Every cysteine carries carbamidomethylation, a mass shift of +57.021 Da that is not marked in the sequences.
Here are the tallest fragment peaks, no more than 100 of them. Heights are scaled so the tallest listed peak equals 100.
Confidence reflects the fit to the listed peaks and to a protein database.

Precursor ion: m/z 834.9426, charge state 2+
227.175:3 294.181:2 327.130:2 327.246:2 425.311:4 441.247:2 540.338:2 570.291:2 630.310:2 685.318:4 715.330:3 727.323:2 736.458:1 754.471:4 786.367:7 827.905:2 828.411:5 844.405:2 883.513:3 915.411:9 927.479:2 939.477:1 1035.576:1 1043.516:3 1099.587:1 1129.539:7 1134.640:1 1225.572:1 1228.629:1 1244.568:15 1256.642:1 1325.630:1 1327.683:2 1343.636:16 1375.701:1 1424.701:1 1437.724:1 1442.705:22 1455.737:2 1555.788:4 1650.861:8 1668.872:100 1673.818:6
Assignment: LLVVDK[hydroxyisobutyryl]ETDEFFK
ID confidence: high, 90%
Modified residues: hydroxyisobutyrylation on K6
Theoretical neutral mass: 1667.8658 Da
Share of listed intensity explained: 81%
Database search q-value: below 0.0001
Organism: Mus musculus
Observed mass: 1667.871 Da
Explained peaks: y2 294.181, y3 441.247, y4 570.291, y5 685.318, y6 786.367, y7 915.411, y8 1129.539, y9 1244.568, y10 1343.636, y11 1442.705, y12 1555.788, b2 227.175, b4 425.311, b5 540.338, b6 754.471, b7 883.513, b9 1099.587, b10 1228.629, b11 1375.701, y10-H2O 1325.630, y11-H2O 1424.701, b6-H2O 736.458, precursor 1668.872

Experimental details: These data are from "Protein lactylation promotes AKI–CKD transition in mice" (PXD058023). This sample is of Mus musculus origin. The sample: material: kidney. The proteins had been digested by trypsin. Acquisition was done on timsTOF Pro. Where isotope peaks gave a fragment's charge, it was converted to its singly charged m/z.